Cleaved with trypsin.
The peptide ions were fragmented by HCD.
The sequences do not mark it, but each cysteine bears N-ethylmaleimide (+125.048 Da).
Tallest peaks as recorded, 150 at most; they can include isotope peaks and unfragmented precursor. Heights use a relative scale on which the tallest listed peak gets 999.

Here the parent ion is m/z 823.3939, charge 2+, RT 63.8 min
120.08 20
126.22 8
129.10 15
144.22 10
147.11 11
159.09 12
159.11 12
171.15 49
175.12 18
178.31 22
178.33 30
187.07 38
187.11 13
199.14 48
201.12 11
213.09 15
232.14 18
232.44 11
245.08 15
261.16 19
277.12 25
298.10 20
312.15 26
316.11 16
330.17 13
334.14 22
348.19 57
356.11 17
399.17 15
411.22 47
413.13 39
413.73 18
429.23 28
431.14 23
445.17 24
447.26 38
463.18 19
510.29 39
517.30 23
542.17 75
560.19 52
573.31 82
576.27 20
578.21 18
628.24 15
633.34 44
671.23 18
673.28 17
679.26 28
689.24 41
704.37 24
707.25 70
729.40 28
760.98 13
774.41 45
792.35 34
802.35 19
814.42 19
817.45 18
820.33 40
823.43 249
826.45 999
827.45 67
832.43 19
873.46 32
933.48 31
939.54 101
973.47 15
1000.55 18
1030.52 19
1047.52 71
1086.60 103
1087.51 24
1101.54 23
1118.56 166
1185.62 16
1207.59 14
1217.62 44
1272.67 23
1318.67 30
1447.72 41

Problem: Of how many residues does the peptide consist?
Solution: Residue count: 17.

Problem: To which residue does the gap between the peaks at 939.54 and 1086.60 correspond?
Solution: The residue matching the gap of 147.06 is phenylalanine (F), residue mass 147.07.

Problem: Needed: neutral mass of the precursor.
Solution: In daltons, 1644.773, from (m/z − 1.00728) × 2.

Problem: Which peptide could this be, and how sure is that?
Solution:
1. EDEGEFIPGVGGGGIGR [99%]

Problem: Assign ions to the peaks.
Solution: 175.12 = y1 | 232.14 = y2 | 573.31 = y7 | 729.40 = y9 | 826.45 = y10 | 413.73 = y10^2 | 939.54 = y11 | 1086.60 = y12 | 1272.67 = y14 | 245.08 = b2 | 431.14 = b4 | 560.19 = b5 | 707.25 = b6 | 820.33 = b7 | 356.11 = b3-18 | 413.13 = b4-18 | 542.17 = b5-18 | 689.24 = b6-18 | 679.26 = a6 | 187.07 = internal-EG | 277.12 = internal-EF | 298.10 = internal-EGE-18 | 316.11 = internal-EGE | 334.14 = internal-GEF | 463.18 = internal-EGEF | 120.08 = imm. F | 827.45 = y10 isotope